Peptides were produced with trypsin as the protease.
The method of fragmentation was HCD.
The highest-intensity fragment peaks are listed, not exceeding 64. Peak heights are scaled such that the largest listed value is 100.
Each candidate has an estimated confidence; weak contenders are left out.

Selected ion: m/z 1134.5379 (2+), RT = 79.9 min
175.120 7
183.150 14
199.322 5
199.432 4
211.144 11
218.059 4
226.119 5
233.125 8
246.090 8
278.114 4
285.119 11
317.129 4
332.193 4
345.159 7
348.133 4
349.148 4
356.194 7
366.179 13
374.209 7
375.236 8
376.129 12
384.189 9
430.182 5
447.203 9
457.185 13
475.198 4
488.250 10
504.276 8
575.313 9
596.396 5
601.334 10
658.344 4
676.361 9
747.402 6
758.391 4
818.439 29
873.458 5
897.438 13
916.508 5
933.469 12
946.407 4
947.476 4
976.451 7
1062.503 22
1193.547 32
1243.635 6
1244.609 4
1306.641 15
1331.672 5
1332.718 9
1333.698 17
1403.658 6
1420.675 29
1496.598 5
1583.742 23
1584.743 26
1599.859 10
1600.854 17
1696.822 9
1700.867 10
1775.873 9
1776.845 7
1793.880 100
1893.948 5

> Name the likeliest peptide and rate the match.
GTGC[+57.0215]VPLYNLMEDAATAEISR, high, 99%

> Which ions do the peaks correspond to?
- y(1) +R, 175.120
- y(3) +IS, 375.236
- y(4) +E, 504.276
- y(5) +A, 575.313
- y(6) +T, 676.361
- y(7) +A, 747.402
- y(8) +A, 818.439
- y(9) +D, 933.469
- y(10) +E, 1062.503
- y(11) +M, 1193.547
- y(12) +L, 1306.641
- y(13) +N, 1420.675
- y(14) +Y, 1583.742
- y(15) +L, 1696.822
- y(16) +P, 1793.880
- y(16)++, 897.438
- b(4), 376.129
- b(5) +V, 475.198
- y(13)-NH3, 1403.658
- y(16)-H2O, 1775.873
- y(16)-NH3, 1776.845
- b(5)-H2O, 457.185
- a(4), 348.133
- a(5), 447.203
- int(PL-CO), 183.150
- int(PL), 211.144
- int(GC[+57.0215]), 218.059
- int(YN), 278.114
- int(GC[+57.0215]V), 317.129
- int(PLY), 374.209
- int(PLYN), 488.250
- int(PLYNL), 601.334
- y(14) isotope, 1584.743